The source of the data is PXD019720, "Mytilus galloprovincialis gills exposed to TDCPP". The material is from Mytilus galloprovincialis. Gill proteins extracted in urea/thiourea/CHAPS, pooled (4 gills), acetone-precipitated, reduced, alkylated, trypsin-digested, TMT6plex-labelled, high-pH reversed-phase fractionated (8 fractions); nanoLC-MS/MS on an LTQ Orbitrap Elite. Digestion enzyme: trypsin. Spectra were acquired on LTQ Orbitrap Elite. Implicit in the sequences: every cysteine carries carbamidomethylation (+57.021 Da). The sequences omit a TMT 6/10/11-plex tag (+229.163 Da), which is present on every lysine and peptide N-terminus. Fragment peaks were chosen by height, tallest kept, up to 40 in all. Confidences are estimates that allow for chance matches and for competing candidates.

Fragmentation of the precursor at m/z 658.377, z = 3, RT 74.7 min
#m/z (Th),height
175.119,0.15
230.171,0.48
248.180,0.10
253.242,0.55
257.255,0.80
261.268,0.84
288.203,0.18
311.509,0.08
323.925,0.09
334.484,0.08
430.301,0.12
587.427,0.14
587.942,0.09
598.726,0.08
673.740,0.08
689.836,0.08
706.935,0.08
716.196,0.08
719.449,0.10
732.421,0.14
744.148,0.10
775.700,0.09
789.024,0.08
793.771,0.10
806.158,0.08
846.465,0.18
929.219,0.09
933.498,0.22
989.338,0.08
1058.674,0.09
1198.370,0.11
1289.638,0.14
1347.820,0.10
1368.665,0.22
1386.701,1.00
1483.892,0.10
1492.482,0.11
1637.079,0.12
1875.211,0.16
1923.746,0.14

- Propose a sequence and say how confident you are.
  KPGANNSNTTLELR
Confidence: very strong, 99%
Lower-ranked matches: none

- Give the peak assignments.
  175.12 y1; 230.17 intact tag; 288.20 y2; 587.43 b1; 732.42 y6; 846.47 y7; 933.50 y8; 1289.64 y12; 1386.70 y13

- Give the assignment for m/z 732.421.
  m/z 732.421 is y6: the last 6 residues (TTLELR), charge 1+.

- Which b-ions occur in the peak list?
  b1.